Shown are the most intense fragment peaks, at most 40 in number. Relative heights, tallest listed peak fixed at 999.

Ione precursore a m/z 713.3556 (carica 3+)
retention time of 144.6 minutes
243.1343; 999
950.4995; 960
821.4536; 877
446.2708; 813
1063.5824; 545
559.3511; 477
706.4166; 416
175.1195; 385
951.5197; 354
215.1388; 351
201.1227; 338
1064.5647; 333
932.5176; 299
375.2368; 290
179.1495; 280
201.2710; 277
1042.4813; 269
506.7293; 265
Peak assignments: 175.12 y1+ +R, 375.24 y3+ +SL, 446.27 y4+ +A, 559.35 y5+ +L, 706.42 y6+ +F, 821.45 y7+ +D, 950.50 y8+ +E, 1063.58 y9+ +L, 243.13 b2+ +LE, 215.14 a2+, 201.12 SL internal
Rank 1: LEMSEATLEALEDFLASLR
ID confidence: 0.99
Lower-ranked matches: none found
PTMs: none; Elemental formula: C93H152N22O33S; Calculated mass: 2137.0613 Da; Precursor mass error: -7.6 ppm; Bond coverage: 9 of 18; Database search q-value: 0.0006; Residues whose order the peaks leave open: L1-E2, M3-A10, S17-L18

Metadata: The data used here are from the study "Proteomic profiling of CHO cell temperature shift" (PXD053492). Organism(s): Cricetulus griseus. Sample details: strain: CHO-K1 (monoclonal antibody producing); material: cells; medium: SFM-II; treatment: temperature shift to 31 °C. Cleaved with trypsin. Setup: Orbitrap Eclipse, HCD.